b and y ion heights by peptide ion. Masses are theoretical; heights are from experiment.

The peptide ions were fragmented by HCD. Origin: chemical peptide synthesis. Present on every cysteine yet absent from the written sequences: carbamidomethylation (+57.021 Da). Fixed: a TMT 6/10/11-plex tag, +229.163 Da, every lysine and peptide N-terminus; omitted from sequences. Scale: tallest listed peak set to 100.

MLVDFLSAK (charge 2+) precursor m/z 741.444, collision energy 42
361.211 / 100% "b1"
376.276 / 45% "y1"
447.313 / 28% "y2"
474.295 / 62% "b2"
534.345 / 40% "y3"
573.363 / 23% "b3"
647.429 / 16% "y4"
688.390 / 74% "b4"
794.497 / 23% "y5"
835.459 / 19% "b5"
909.524 / 13% "y6"
948.543 / 8% "b6"
1008.593 / 8% "y7"
1035.575 / 4% "b7"
1106.612 / 1% "b8"
1121.677 / 6% "y8"

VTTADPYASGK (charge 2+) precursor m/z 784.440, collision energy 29
329.239 / 15% "b1"
376.276 / 3% "y1"
430.286 / 7% "b2"
433.297 / 5% "y2"
520.329 / 7% "y3"
531.334 / 5% "b3"
591.366 / 5% "y4"
602.371 / 7% "b4"
717.398 / 96% "b5"
851.482 / 100% "y6"
966.509 / 7% "y7"
977.514 / 2% "b7"
1037.547 / 5% "y8"
1048.551 / 4% "b8"
1135.583 / 1% "b9"
1138.594 / 6% "y9"
1239.642 / 16% "y10"

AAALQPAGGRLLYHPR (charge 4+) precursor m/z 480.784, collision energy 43
175.119 / 10% "y1"
272.172 / 15% "y2"
301.207 / 10% "b1"
372.244 / 40% "b2"
409.231 / 5% "y3"
443.282 / 100% "b3"
534.807 / 8% "y9^2+"
556.366 / 25% "b4"
570.325 / 15% "y10^2+"
572.294 / 5% "y4"
618.852 / 27% "y11^2+"
684.424 / 3% "b5"
685.378 / 4% "y5"
798.462 / 5% "y6"

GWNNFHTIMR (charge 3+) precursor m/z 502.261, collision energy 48
175.119 / 93% "y1"
287.192 / 91% "b1"
306.159 / 25% "y2"
329.179 / 5% "y5^2+"
419.243 / 25% "y3"
473.271 / 55% "b2"
520.291 / 64% "y4"
587.314 / 100% "b3"
657.350 / 32% "y5"
701.357 / 59% "b4"
804.419 / 7% "y6"
848.425 / 5% "b5"